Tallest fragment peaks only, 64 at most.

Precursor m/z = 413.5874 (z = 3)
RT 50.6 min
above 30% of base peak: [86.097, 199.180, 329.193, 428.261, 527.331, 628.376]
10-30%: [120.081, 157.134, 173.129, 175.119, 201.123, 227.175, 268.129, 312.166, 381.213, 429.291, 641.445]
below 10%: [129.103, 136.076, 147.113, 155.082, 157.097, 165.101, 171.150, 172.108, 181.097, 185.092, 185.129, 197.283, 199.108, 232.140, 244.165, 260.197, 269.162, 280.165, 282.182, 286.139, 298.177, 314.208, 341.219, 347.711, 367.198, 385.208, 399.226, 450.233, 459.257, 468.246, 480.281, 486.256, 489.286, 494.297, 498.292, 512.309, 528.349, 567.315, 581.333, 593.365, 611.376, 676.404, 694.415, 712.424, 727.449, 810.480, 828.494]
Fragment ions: y3 = 329.193; immonium L/I = 86.097; y4 = 428.261; y6 = 628.376; y5 = 527.331; a2 = 199.180; y1 = 175.119; y3-NH3 = 312.166; int IS-CO = 173.129; int SPT-H2O = 268.129; int IS = 201.123; b2 = 227.175; b7-H2O = 694.415; y3^2+ = 165.101; b3 = 314.208; int PT-H2O = 181.097; y7 = 727.449; int ISP-H2O = 280.165; b5-H2O = 494.297; int SPT = 286.139; int SP-CO = 157.097; int PT = 199.108; b6-H2O = 593.365; int SP = 185.092; y2 = 232.140; int ISPT = 399.226; b5 = 512.309; int PTVTV = 498.292; int ISP = 298.177; b6 = 611.376; int SPTV = 385.208; b7 = 712.424; int PG = 155.082; y8 = 828.494; y8-H2O = 810.480
Putative IDs:
1) LISPTVTVVPGR [confident]
Chemical formula: C56H99N15O16; Precursor error: +0.8 ppm; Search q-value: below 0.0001; Observed mass: 1237.740 Da

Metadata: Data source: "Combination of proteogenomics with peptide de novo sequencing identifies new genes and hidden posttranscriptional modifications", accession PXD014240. Derived from Sordaria macrospora. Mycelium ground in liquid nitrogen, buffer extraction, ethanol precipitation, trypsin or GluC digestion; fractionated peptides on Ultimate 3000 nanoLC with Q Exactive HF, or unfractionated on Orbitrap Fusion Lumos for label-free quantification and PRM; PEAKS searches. Sample conditions: strain: R19027 (wild type); genotype: wild type; genome: PRJNA391581; material: mycelium; time: 7 days; medium: BMM liquid medium; method: trypsin digestion, pH 8. Enzymatic digestion was performed using trypsin.